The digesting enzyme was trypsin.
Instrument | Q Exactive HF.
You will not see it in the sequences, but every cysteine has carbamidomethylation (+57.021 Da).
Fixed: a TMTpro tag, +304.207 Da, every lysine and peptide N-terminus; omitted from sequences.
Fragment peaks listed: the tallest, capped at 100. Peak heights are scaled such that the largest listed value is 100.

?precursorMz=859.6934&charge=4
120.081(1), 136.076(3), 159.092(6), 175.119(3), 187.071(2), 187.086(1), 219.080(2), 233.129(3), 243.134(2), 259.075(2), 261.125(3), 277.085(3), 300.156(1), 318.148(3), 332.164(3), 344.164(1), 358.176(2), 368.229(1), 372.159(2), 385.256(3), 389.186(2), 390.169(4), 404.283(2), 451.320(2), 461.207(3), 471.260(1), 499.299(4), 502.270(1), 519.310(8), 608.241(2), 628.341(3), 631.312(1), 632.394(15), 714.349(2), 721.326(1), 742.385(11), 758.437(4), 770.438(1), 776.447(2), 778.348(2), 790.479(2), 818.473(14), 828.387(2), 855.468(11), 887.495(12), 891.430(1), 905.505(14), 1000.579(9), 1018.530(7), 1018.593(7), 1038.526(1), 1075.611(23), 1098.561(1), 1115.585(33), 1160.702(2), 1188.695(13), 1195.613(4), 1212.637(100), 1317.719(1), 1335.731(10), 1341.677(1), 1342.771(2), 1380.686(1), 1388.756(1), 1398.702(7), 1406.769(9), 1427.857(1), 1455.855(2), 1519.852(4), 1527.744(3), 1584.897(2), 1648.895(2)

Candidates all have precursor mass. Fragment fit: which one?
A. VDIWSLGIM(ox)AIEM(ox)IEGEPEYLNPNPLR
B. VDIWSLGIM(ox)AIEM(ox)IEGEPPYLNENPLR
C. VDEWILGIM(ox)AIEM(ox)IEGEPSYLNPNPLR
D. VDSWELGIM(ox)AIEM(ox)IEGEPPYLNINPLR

Best fit: B
Match counts for b and y ions: 20 for A, 24 for B, 5 for C and 5 for D.

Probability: 99%
Annotated peaks:
  1212.64 y10
  1115.59 y9
  1075.61 b7
  632.39 b3
  905.51 b5
  818.47 b4
  1188.70 b8
  887.50 b5-H2O
  742.39 y6
  855.47 y7
  1335.73 b9
  1406.77 b10
  1000.58 b6-H2O
  519.31 b2
  1398.70 y12
  1018.53 y8
  1018.59 b6
  159.09 imm(W)
  499.30 y4
  1519.85 b11
  390.17 int IEM(ox)
  1195.61 y10-NH3
  277.09 int EM(ox)
  261.13 int IM(ox)
  385.26 y3
  1527.74 y13
  461.21 int M(ox)AIE
  175.12 y1
  136.08 imm(Y)
  318.15 int GIM(ox)
  332.16 int IM(ox)A
  628.34 y5
  389.19 int GIM(ox)A
  404.28 b1
  790.48 a4
  714.35 int PPYLNE
  259.08 int EM(ox)-H2O
  358.18 int PPY
  1648.90 b12
  1342.77 b10-CH4SO
  372.16 int IEM(ox)-H2O
  243.13 int IE
  1584.90 b12-CH4SO
  1455.86 b11-CH4SO
  219.08 int M(ox)A
  187.07 int EG
  1160.70 a8
  1317.72 b9-H2O
  1388.76 b10-H2O
  300.16 int IEG
  471.26 int PPYL
  1098.56 y9-NH3
  1341.68 y11
  1380.69 y12-H2O
  368.23 y3-NH3